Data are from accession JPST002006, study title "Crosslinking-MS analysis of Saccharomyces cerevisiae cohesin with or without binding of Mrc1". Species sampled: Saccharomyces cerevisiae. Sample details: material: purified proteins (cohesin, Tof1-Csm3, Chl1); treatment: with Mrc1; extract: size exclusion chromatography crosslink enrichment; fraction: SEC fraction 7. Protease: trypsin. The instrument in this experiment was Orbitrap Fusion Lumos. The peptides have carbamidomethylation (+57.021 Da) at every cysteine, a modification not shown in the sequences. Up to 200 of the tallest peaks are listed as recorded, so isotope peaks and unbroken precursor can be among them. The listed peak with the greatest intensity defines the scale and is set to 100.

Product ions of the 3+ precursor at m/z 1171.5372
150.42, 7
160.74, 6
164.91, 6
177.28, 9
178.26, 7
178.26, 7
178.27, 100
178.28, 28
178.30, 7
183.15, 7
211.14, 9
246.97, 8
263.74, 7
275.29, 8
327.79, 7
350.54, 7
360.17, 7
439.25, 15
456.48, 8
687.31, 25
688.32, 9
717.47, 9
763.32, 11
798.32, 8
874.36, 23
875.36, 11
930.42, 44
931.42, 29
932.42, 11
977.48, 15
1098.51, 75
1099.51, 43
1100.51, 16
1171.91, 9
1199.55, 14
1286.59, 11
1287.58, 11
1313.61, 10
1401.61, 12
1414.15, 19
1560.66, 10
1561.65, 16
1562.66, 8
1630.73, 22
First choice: VCGAEGLPGSSSSGDAQPLIDLDSTPAPEQADENK (uncertain)
Neutral mass: 3511.590 Da
Assignments:
| m/z | ion |
|---|---|
| 930.42 | y8 |
| 1098.51 | y10 |
| 1199.55 | y11 |
| 1286.59 | y12 |
| 1401.61 | y13 |
| 687.31 | b7 |
| 1560.66 | b17 |
| 439.25 | int(PLID) |
| 688.32 | b7 isotope |
| 931.42 | y8 isotope |
| 932.42 | y8 2nd isotope |
| 1099.51 | y10 isotope |
| 1100.51 | y10 2nd isotope |
| 1287.58 | y12 isotope |
| 1561.65 | b17 isotope |
| 1562.66 | b17 2nd isotope |